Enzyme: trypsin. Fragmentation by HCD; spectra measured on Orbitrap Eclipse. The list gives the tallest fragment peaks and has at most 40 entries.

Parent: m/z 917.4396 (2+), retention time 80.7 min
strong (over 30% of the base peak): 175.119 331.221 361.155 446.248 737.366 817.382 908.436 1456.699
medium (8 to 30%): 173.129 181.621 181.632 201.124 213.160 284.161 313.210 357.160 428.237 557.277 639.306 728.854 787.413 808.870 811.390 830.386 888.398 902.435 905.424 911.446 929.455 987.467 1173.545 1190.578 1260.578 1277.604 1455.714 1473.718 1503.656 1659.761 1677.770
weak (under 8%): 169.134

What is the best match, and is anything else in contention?
  SLC[Carbamidomethyl]PVSWVSAWDDRR (very strong, 99%)

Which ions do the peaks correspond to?
ion	m/z
y2	331.221
y12++	737.366
y13++	817.382
parent-H2O++	908.436
y1	175.119
y12-NH3	1456.699
y3	446.248
b3	361.155
y7-NH3	888.398
y12	1473.718
y10-NH3	1260.578
y13-NH3++	808.870
int(C[Carbamidomethyl]PV)	357.160
y8-NH3	987.467
a2	173.129
y3-H2O	428.237
b13	1503.656
b2	201.124
y9-NH3	1173.545
y2-H2O	313.210
y12-NH3++	728.854
b8	929.455
y10++	639.306
y9	1190.578
y7	905.424
b14	1659.761
b5	557.277
y10	1277.604
int(PVS)	284.161
y12-H2O	1455.714
b8-H2O	911.446
b7	830.386

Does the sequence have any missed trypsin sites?
The peptide has 1, after R14.

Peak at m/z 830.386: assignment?
It is b7 at m/z 830.386: the first 7 residues (SLCPVSW), charge 1+.